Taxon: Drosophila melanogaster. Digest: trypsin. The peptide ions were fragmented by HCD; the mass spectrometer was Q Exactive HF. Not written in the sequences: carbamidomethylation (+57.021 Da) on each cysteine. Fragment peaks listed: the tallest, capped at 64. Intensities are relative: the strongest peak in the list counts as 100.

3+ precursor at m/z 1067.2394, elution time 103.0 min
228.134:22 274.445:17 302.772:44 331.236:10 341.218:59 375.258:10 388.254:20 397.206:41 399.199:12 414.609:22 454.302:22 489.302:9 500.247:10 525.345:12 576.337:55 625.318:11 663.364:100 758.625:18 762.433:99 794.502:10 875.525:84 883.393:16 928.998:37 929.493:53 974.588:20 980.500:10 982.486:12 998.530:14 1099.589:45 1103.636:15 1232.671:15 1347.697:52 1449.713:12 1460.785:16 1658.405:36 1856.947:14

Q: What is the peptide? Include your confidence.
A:
  NILIATGSEVTPFPGIEIDEEVIVSSTGALK (99%)

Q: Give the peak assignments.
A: {"228.13": "b2", "331.24": "y3", "341.22": "b3", "388.25": "y4", "397.21": "int(PGIE)", "399.20": "int(PFPG)", "454.30": "b4", "489.30": "y5", "525.35": "b5", "576.34": "y6", "625.32": "int(PGIEID)", "663.36": "y7", "762.43": "y8", "875.53": "y9", "929.00": "y18 2+", "929.49": "y18 2+ isotope", "974.59": "y10", "1099.59": "b11", "1103.64": "y11", "1232.67": "y12", "1347.70": "y13", "1460.79": "y14"}

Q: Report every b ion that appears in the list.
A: b2, b3, b4, b5 and b11.